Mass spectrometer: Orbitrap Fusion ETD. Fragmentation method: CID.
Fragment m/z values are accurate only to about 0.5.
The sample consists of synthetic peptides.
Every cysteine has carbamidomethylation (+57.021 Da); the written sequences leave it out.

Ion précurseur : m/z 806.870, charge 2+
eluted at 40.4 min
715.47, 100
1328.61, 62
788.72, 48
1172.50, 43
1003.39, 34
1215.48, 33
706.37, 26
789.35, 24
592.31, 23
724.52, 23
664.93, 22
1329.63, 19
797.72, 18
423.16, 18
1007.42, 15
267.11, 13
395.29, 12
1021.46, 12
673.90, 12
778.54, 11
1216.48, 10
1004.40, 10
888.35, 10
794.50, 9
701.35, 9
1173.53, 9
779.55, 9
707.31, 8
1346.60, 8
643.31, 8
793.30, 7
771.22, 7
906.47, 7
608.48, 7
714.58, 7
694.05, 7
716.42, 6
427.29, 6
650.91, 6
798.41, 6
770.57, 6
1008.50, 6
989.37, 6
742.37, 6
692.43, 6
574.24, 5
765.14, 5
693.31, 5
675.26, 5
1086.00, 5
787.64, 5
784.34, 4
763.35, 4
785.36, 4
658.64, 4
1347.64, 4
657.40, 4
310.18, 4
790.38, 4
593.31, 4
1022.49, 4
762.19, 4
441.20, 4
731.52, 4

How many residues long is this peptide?
Residues: 14.

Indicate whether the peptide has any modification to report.
No, nothing to report.

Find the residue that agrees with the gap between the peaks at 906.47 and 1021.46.
Gap of 114.99 observed, consistent with residue mass 115.03 for aspartate (D).

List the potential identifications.
EPTIPHACDPDLTF, probability 0.99

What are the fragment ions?
y2 267.11, y5 592.31, y10 1172.50, y11++ 643.31, y12++ 694.05, y13++ 742.37, b4 441.20, b6 675.26, b8 906.47, b9 1021.46, b12 1346.60, b12++ 673.90, b13++ 724.52, y5-H2O 574.24, b3-H2O 310.18, b4-H2O 423.16, b6-H2O 657.40, b8-H2O 888.35, b9-H2O 1003.39, b11-H2O 1215.48, b12-H2O 1328.61, b13-H2O++ 715.47, precursor-H2O++ 797.72, y5 iso1 593.31, b9-H2O iso1 1004.40, b9 iso1 1022.49, y10 iso1 1173.53, b11-H2O iso1 1216.48, b12-H2O iso1 1329.63, b12 iso1 1347.64

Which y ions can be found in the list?
y2, y5, y10, y11, y12 and y13.

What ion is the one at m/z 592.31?
m/z 592.31 corresponds to y5, i.e. the last 5 residues (PDLTF), charge 1+.